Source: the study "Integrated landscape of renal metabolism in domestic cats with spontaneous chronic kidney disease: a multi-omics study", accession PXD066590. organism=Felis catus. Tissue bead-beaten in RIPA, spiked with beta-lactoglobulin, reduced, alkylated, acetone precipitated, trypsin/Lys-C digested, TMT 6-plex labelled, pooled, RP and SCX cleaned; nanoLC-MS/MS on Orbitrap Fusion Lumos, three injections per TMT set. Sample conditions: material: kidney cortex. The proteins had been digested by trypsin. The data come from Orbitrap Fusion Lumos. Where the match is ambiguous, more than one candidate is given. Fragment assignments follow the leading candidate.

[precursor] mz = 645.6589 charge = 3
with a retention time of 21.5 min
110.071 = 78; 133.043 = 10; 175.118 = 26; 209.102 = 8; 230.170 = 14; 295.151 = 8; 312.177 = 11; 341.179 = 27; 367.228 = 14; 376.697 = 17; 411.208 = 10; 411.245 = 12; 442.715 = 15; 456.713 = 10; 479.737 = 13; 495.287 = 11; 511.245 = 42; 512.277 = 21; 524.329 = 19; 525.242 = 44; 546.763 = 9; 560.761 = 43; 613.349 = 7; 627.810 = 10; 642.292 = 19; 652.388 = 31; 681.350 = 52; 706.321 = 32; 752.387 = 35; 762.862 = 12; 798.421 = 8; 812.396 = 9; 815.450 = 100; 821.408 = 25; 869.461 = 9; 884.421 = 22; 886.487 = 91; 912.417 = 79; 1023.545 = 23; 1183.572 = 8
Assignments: 175.118 [y1] | 312.177 [y2] | 411.245 [y3] | 524.329 [y4] | 652.388 [y5] | 815.450 [y6] | 886.487 [y7] | 1023.545 [y8] | 512.277 [y8++] | 1183.572 [y9] | 627.810 [y10++] | 367.228 [b1] | 495.287 [b2] | 681.350 [b4] | 341.179 [b4++] | 752.387 [b5] | 376.697 [b5++] | 912.417 [b6] | 456.713 [b6++] | 525.242 [b7++] | 560.761 [b8++] | 642.292 [b9++] | 706.321 [b10++] | 762.862 [b11++] | 812.396 [b12++] | 295.151 [y2-NH3] | 798.421 [y6-NH3] | 869.461 [y7-NH3] | 884.421 [a6] | 209.102 [internal HA] | 110.071 [immonium H] | 133.043 [immonium C(cam)] | 230.170 [whole tag]
Candidate sequences:
#1 (+229.16)-HQADAC(+57.02)HAYQIVHR (99%)
Mods: a TMT 6/10/11-plex tag on the N-terminus and carbamidomethylation on C6
Calculated mass: 1933.9532 Da
Precursor error: +0.8 ppm
Share of listed intensity explained: 88%
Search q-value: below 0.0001
Protein match: Legumain (LGMN, A0ABI7XKC3)
Residues: 45-58
Measured neutral mass: 1933.955 Da
Order taken from the database: A3-D4